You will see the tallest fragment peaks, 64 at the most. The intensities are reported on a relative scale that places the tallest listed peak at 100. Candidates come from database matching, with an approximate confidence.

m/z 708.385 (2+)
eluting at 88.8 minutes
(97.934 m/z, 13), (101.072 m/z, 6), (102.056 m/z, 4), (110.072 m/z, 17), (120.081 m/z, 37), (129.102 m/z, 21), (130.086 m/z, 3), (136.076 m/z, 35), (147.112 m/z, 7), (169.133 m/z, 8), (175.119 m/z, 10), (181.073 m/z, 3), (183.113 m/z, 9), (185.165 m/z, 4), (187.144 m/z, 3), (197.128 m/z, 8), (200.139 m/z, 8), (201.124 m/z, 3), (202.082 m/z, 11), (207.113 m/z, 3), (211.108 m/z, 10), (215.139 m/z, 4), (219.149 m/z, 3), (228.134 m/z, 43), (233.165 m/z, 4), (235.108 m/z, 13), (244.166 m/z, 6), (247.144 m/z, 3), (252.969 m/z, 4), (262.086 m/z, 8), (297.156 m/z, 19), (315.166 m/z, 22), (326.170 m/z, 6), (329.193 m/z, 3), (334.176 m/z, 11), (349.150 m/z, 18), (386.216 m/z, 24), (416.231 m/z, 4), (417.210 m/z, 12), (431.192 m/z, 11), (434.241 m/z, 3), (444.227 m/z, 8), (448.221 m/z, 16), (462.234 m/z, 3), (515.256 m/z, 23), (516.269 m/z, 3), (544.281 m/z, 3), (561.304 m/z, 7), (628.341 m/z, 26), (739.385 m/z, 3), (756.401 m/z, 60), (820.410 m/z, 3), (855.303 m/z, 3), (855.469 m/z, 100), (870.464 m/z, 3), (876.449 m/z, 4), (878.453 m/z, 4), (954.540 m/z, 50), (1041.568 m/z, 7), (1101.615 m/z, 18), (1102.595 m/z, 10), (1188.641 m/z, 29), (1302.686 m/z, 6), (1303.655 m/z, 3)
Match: INSFVVQIEGGPR
Conf.: 0.99
Could also be: none found
Mods: none
Molecular formula: C63H102N18O19
Monoisotopic mass: 1414.7569 Da
Backbone bonds with an ion: 11 of 12
Observed mass: 1414.755 Da
Residues the ladder does not order: G11-P12
Peak labels: y8 855.469 | y7 756.401 | y9 954.540 | b2 228.134 | imm. F 120.081 | y11 1188.641 | y6 628.341 | y4 386.216 | y5 515.256 | b3 315.166 | b3-H2O 297.156 | y10 1101.615 | int NSF 349.150 | int NSFV 448.221 | int SF 235.108 | int SFV 334.176 | int NS 202.082 | y1 175.119 | b2-NH3 211.108 | b4-H2O 444.227 | a2 200.139 | b5 561.304 | imm. Q 101.072 | y12 1302.686 | imm. E 102.056 | int FV 247.144 | y7-NH3 739.385 | int FV-CO 219.149 | y3 329.193 | a4 434.241 | b4 462.234 | int SF-CO 207.113 | b5-NH3 544.281

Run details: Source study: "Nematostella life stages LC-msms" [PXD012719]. Sampled organism(s): Nematostella vectensis. The digest was prepared with trypsin. How were the spectra acquired? On Q Exactive, using HCD.